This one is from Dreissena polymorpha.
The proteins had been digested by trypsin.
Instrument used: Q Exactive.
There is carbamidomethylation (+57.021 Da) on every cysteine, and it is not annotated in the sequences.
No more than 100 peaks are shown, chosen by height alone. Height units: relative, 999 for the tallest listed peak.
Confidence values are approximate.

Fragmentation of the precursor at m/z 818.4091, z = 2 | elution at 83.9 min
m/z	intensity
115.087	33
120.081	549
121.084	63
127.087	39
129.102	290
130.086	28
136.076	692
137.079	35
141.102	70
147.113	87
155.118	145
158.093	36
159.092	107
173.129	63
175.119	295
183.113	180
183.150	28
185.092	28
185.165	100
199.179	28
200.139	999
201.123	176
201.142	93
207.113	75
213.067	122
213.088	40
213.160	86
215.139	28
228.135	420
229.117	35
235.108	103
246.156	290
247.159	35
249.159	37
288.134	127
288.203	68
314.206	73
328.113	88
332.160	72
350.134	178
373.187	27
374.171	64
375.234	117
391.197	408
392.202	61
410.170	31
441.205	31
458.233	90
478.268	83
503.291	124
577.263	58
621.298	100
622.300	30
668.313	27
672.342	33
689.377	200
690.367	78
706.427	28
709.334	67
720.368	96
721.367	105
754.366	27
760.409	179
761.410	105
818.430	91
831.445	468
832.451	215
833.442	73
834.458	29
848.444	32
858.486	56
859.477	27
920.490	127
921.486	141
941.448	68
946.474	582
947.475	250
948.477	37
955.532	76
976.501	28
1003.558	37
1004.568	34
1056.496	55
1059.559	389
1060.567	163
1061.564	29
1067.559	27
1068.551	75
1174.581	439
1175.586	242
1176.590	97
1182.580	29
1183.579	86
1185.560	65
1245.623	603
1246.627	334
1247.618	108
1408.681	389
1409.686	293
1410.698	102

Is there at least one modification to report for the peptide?
No.

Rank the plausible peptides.
- NLYADIDAAWQSLR, probability 0.99

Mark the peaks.
175.119 y1+, 288.203 y2+, 375.234 y3+, 503.291 y4+, 689.377 y5+, 760.409 y6+, 831.445 y7+, 946.474 y8+, 1059.559 y9+, 1174.581 y10+, 1245.623 y11+, 1408.681 y12+, 228.135 b2+, 391.197 b3+, 577.263 b5+, 158.093 y1-NH3+, 373.187 b3-H2O+, 374.171 b3-NH3+, 672.342 b6-H2O+, 200.139 a2+, 173.129 SL-CO internal, 183.113 SL-H2O internal, 201.123 SL internal, 207.113 YA-CO internal, 229.117 DI internal, 235.108 YA internal, 350.134 YAD internal, 136.076 immonium Y, 159.092 immonium W, 137.079 immonium Y M+1, 201.142 a2+ M+1, 392.202 b3+ M+1, 761.410 y6+ M+1, 832.451 y7+ M+1, 947.475 y8+ M+1, 948.477 y8+ M+2, 1060.567 y9+ M+1, 1061.564 y9+ M+2, 1175.586 y10+ M+1, 1176.590 y10+ M+2, 1246.627 y11+ M+1, 1409.686 y12+ M+1, 1410.698 y12+ M+2

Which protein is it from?
palmitoyl-protein hydrolase (DPMN_107600, A0A9D4KFG7), residues 141 to 154.

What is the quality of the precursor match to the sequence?
The calculated value is m/z 818.4099, and the resulting error is -1.0 ppm.

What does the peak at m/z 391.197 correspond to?
Ion b3+ is the peak at m/z 391.197: the first 3 residues (NLY), charge 1+.